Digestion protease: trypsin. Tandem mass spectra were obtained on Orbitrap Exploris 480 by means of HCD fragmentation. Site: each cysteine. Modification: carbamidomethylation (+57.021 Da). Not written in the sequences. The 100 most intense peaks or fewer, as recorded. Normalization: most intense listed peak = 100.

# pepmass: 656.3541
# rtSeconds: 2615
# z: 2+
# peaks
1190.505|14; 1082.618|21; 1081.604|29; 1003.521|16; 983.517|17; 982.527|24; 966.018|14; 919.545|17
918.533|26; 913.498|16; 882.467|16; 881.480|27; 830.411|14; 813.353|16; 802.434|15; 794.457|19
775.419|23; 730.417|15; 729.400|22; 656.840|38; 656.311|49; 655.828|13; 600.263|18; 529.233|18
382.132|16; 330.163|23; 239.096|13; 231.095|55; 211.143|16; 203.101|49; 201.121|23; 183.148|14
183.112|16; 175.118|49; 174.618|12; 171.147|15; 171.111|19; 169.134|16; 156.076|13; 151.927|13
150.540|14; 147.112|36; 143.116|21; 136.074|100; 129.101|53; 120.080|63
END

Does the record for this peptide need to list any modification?
Yes. Modification entry: oxidation on M7.

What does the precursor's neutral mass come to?
That works out to 1310.694 Da: (m/z − 1.00728) × 2.

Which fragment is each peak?
y1 +R (175.118) | y6 (794.457) | y7 +S (881.480) | y8 +T (982.527) | y9 +V (1081.604) | b2 +TE (231.095) | b3 +V (330.163) | y8-CH4SO (918.533) | a2 (203.101) | imm. F (120.080)

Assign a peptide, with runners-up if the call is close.
TEVTSLM[Oxidation]IFVR (near certain)

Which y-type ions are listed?
y1, y6, y7, y8 and y9.